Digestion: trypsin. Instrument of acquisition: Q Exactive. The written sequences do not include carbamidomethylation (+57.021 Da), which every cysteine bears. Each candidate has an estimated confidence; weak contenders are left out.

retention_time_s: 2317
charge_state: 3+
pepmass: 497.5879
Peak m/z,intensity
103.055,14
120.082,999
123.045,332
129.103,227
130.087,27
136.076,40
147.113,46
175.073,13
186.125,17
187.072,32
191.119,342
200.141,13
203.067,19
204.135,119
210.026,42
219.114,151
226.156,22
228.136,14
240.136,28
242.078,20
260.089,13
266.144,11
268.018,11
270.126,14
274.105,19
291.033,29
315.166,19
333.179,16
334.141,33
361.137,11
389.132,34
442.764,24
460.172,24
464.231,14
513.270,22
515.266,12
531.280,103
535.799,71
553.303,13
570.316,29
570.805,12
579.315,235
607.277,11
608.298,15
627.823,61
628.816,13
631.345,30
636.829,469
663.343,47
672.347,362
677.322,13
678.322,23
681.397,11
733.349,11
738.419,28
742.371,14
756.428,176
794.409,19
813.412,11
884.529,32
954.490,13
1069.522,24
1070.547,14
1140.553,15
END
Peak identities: Imm-F 120.08; y12(2+) 636.83; y13(2+) 672.35; a2 191.12; y11(2+) 579.32; y1-18 129.10; y7 756.43; b2 219.11; y2 204.14; y5 531.28; y10(2+) 535.80; y12-18(2+) 627.82; y13-18(2+) 663.34; y1 147.11; internal DSGE 389.13; b3 334.14; y8 884.53; internal AD 187.07; y7-18 738.42; y1-17 130.09; y8(2+) 442.76; y5-18 513.27; internal KP 226.16; internal DSG-18 242.08; internal ADS 274.11; internal DS 203.07; y3-18 315.17; y2-18 186.13; y3 333.18; internal DSG 260.09; internal DS-28 175.07; internal PKPTE 553.30; y11-17(2+) 570.81; y5(2+) 266.14
Sequence: FADSGEKPKPTEGK (prob. 0.99)
Modifications: none
Molecular formula: C65H103N17O23
Monoisotopic mass: 1489.7413 Da
Matched intensity: 82%